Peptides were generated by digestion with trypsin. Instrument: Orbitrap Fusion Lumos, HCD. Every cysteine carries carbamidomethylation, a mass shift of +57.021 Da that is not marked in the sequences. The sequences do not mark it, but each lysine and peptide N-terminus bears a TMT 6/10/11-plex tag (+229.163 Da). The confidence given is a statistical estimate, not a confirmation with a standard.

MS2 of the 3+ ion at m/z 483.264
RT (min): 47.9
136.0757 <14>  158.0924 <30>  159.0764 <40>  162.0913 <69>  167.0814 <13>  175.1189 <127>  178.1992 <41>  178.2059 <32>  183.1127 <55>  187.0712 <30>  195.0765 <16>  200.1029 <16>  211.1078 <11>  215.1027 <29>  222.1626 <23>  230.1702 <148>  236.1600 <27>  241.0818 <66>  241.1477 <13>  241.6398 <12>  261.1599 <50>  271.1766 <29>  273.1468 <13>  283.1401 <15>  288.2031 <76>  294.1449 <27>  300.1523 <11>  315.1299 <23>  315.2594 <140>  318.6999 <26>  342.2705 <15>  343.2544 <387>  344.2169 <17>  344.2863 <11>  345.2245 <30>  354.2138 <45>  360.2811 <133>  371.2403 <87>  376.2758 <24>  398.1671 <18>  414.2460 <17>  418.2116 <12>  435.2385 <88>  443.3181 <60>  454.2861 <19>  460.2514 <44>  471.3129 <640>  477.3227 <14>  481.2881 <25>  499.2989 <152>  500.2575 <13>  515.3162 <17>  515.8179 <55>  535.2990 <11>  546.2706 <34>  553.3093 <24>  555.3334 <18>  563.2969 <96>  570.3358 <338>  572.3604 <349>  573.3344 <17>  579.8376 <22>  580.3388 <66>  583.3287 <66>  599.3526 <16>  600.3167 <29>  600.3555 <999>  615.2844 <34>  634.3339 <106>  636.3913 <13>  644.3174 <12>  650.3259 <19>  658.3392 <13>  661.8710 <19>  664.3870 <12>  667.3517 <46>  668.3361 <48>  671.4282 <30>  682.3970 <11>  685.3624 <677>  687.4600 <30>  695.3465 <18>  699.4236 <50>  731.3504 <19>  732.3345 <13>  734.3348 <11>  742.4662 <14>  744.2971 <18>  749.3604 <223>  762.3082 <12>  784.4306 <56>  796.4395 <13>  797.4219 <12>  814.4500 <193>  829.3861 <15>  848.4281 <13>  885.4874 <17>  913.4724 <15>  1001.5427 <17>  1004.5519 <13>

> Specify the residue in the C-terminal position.
R (arginine).

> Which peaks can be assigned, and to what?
[(175.12, "y1 +R"), (288.20, "y2 +L"), (435.24, "y3 +M(ox)"), (563.30, "y4 +Q"), (634.33, "y5 +A"), (749.36, "y6 +D"), (848.43, "y7 +V"), (343.25, "b1 +I"), (471.31, "b2 +Q"), (600.36, "b3 +E"), (699.42, "b4 +V"), (814.45, "b5 +D"), (885.49, "b6 +A"), (158.09, "y1-NH3"), (271.18, "y2-NH3"), (371.24, "y3-CH4SO"), (418.21, "y3-NH3"), (499.30, "y4-CH4SO"), (546.27, "y4-NH3"), (570.34, "y5-CH4SO"), (685.36, "y6-CH4SO"), (731.35, "y6-H2O"), (732.33, "y6-NH3"), (784.43, "y7-CH4SO"), (913.47, "y8-CH4SO"), (454.29, "b2-NH3"), (583.33, "b3-NH3"), (682.40, "b4-NH3"), (796.44, "b5-H2O"), (797.42, "b5-NH3"), (315.26, "a1"), (443.32, "a2"), (572.36, "a3"), (671.43, "a4"), (159.08, "internal DA-CO"), (187.07, "internal DA"), (200.10, "internal AQ"), (215.10, "internal VD"), (315.13, "internal DAQ"), (230.17, "whole tag")]

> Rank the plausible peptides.
IQEVDAQM(ox)LR (confidence 99%)

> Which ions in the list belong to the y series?
y1, y2, y3, y4, y5, y6 and y7.